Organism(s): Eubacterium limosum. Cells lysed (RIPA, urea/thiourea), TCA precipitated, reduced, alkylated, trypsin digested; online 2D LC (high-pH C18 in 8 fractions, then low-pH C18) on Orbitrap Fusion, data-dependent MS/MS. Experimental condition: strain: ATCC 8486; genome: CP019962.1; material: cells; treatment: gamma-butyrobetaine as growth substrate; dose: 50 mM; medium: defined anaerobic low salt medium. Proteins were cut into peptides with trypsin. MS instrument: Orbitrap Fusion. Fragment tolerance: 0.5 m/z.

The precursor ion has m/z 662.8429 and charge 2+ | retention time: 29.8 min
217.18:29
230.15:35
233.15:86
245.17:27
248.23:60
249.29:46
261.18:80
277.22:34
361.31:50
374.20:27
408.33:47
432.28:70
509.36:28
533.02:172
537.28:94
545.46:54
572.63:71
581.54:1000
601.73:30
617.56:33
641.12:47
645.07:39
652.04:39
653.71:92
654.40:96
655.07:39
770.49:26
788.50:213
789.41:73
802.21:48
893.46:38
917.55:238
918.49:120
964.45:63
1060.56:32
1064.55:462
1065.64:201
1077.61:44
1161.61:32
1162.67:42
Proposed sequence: YPFEENIALTK
Match confidence: 0.99
PTMs: none; Error: +0.1 ppm; Bonds covered: 8 of 10; Neutral mass: 1323.671 Da; Order taken from the database: E5-N6, T10-K11
Assignments:
217.18:29 <?>
230.15:35 <y2-H2O>
233.15:86 <a2>
245.17:27 <?>
248.23:60 <y2>
249.29:46 <?>
261.18:80 <b2>
277.22:34 <?>
361.31:50 <y3>
374.20:27 <?>
408.33:47 <b3>
432.28:70 <y4>
509.36:28 <a4>
533.02:172 <y9++>
537.28:94 <b4>
545.46:54 <y5>
572.63:71 <?>
581.54:1000 <y10++>
601.73:30 <?>
617.56:33 <?>
641.12:47 <?>
645.07:39 <?>
652.04:39 <?>
653.71:92 <precursor-H2O++>
654.40:96 <?>
655.07:39 <?>
770.49:26 <y7-H2O>
788.50:213 <y7>
789.41:73 <y7 isotope>
802.21:48 <?>
893.46:38 <b7>
917.55:238 <y8>
918.49:120 <y8 isotope>
964.45:63 <b8>
1060.56:32 <b9-NH3>
1064.55:462 <y9>
1065.64:201 <y9 isotope>
1077.61:44 <b9>
1161.61:32 <?>
1162.67:42 <?>